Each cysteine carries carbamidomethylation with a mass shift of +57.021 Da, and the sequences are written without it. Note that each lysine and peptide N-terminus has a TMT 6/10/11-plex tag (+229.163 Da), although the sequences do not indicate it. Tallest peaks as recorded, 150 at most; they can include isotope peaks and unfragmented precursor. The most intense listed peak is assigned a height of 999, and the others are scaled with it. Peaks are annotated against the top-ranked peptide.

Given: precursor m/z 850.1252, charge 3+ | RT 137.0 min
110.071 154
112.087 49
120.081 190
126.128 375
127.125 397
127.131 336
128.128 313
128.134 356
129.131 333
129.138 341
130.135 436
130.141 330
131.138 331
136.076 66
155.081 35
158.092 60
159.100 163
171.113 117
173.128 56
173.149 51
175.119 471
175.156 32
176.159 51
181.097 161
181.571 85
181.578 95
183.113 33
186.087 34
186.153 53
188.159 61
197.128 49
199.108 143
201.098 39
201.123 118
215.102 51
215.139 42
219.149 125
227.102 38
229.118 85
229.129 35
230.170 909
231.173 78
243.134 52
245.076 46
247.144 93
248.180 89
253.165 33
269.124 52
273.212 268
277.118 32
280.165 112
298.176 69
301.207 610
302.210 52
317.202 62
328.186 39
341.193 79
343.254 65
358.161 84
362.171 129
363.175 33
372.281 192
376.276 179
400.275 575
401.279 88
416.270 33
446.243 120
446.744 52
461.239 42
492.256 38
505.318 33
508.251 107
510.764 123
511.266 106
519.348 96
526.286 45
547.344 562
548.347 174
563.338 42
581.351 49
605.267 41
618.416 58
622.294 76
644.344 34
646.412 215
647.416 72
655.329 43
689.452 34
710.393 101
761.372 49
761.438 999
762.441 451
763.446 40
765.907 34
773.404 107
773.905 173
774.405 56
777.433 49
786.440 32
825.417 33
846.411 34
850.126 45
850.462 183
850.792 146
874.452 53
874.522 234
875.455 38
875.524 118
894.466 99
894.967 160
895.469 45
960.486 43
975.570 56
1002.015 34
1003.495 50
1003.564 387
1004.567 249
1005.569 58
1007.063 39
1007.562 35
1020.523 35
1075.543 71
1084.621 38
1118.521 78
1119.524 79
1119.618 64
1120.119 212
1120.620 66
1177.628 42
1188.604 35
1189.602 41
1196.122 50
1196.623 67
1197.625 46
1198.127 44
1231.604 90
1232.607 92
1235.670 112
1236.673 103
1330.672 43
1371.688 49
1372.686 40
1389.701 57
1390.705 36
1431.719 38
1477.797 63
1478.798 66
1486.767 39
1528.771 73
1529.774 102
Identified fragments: 175.119 = y1; 508.251 = y4; 622.294 = y5; 446.243 = y7^2+; 1020.523 = y8; 510.764 = y8^2+; 773.404 = y13^2+; 894.466 = y15^2+; 301.207 = b1; 400.275 = b2; 547.344 = b3; 646.412 = b4; 761.438 = b5; 874.522 = b6; 1003.564 = b7; 158.092 = y1-NH3; 605.267 = y5-NH3; 761.372 = y6-NH3; 874.452 = y7-NH3; 1003.495 = y8-NH3; 1118.521 = y9-NH3; 1231.604 = y10-NH3; 1330.672 = y11-NH3; 1431.719 = y12-NH3; 1528.771 = y13-NH3; 273.212 = a1; 372.281 = a2; 519.348 = a3; 618.416 = a4; 975.570 = a7; 850.126 = parent^3+; 171.113 = internal PT-CO; 173.128 = internal TV-CO; 181.097 = internal PT-H2O; 183.113 = internal TV-H2O; 199.108 = internal PT; 201.123 = internal TV; 215.102 = internal VD; 215.139 = internal LE-CO; 219.149 = internal VF-CO; 227.102 = internal EP; 229.118 = internal DL; 243.134 = internal LE; 245.076 = internal DE; 247.144 = internal VF; 277.118 = internal P(+15.99)Y; 280.165 = internal PTV-H2O; 298.176 = internal PTV; 328.186 = internal VDL; 358.161 = internal DLE; 362.171 = internal FVD; 461.239 = internal VFVD; 526.286 = internal PTVID; 655.329 = internal PTVIDE; 112.087 = imm R-NH3; 120.081 = imm F; 136.076 = imm Y; 230.170 = tag ion; 126.128 = reporter; 127.125 = reporter; 127.131 = reporter; 128.128 = reporter; 128.134 = reporter; 129.131 = reporter; 129.138 = reporter; 130.135 = reporter; 130.141 = reporter; 131.138 = reporter; 231.173 = tag ion 13C; 302.210 = b1 13C; 363.175 = internal FVD 13C; 401.279 = b2 13C; 446.744 = y7^2+ 13C; 511.266 = y8^2+ 13C; 548.347 = b3 13C; 647.416 = b4 13C; 762.441 = b5 13C; 763.446 = b5 13C2; 773.905 = y13^2+ 13C; 774.405 = y13^2+ 13C2; 875.455 = y7-NH3 13C; 875.524 = b6 13C; 894.967 = y15^2+ 13C; 895.469 = y15^2+ 13C2; 1004.567 = b7 13C; 1005.569 = b7 13C2; 1119.524 = y9-NH3 13C; 1232.607 = y10-NH3 13C; 1529.774 = y13-NH3 13C
Suggested sequence: AVFVDLEPTVIDEIRNGP(+15.99)YR
Chance of being right: 70%
Neutral mass: 2547.354 Da

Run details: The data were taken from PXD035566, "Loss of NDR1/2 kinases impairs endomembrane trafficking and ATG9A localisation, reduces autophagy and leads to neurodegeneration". Biological source: Mus musculus. Conditions of this sample: strain: C57BL/6J background; material: hippocampus; time: postnatal day 20; extract: total proteome (phospho-enrichment flow-through), high-pH reversed-phase fraction; tmt mix: 5 control and 5 Ndr1/2 double knockout hippocampi; fraction: high-pH fraction 4. The proteins were cleaved with trypsin. Mass spectrometer Orbitrap Eclipse, fragmentation HCD.